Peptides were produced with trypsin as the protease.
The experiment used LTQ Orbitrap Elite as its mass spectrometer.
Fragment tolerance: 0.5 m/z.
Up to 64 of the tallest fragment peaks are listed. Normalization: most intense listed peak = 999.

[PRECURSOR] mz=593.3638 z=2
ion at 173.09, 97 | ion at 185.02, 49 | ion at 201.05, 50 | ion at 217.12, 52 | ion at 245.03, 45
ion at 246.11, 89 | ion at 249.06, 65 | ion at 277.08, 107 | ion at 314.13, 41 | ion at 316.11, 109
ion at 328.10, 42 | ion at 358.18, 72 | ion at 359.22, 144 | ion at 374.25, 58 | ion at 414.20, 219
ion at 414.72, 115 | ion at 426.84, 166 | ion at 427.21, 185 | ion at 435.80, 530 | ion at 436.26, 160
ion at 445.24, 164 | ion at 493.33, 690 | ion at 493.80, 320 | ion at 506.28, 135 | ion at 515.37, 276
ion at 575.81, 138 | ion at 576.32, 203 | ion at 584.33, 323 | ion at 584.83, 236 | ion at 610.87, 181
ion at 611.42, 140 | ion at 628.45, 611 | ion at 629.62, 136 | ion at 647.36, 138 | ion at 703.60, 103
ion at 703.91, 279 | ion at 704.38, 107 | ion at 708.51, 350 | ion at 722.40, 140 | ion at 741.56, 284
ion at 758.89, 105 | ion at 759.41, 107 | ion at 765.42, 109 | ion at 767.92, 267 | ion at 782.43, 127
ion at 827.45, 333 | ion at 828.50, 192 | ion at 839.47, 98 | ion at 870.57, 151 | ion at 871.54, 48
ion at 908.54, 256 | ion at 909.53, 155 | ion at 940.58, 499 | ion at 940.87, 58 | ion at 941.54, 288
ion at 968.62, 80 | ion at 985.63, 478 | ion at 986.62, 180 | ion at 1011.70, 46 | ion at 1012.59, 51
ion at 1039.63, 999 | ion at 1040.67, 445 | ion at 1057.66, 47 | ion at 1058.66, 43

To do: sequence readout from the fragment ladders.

The precursor's neutral mass is 1184.713 Da, given m/z 593.3638 and charge 2+.

For the y series, read from the C-terminus and start from water plus a proton (19.018):
y2 246.11: +227.09 = a gap that may be A + R, or K/Q + V, or L/I + N (this step gives no order)
y3 359.22: +113.11 = L/I
y4 515.37: +156.15 = R
y5 628.45: +113.08 = L/I
y6 741.56: +113.11 = L/I
y7 870.57: +129.01 = E
y8 985.63: +115.06 = D
Delta (MH+ - last y): 200.09 = a gap that may be A + E, or L/I + S, or T + V (this step gives no order)

From a start of one proton (1.007), the b ions read from the N-terminal end:
b2 201.05: +200.04 = a gap that may be A + E, or L/I + S, or T + V (this step gives no order)
b3 316.11: +115.06 = D
b4 445.24: +129.13 = E
b 827.45: +382.21 = unidentified residues
b 940.58: +113.13 = L/I
b 1039.63: +99.05 = V
Last b -> MH+ - H2O (whole peptide): 128.08 = K/Q

Putting the steps together: [gap 200.04]DELLRLV(K/Q). This is not a full sequence. L = Leu or Ile.

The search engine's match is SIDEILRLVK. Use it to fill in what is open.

SI accounts for the 200.04 gap (calc. 200.116).
Total: 1184.713 Da calculated, 1184.713 Da from the precursor.

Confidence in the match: high
Annotation:
y2 246.11
y3 359.22
y4 515.37
y5 628.45
y6 741.56
y7 870.57
y7^2 435.80
y8 985.63
y8^2 493.33
b2 201.05
b3 316.11
b4 445.24
b7 827.45
b7^2 414.20
b8 940.58
b9 1039.63
y5-NH3 611.42
y8-NH3 968.62
b4-H2O 427.21
a2 173.09
a9 1011.70
parent-H2O^2 584.33
y5 isotope 629.62
b7 isotope 828.50
y7 isotope 871.54
y8 isotope 986.62
b9 isotope 1040.67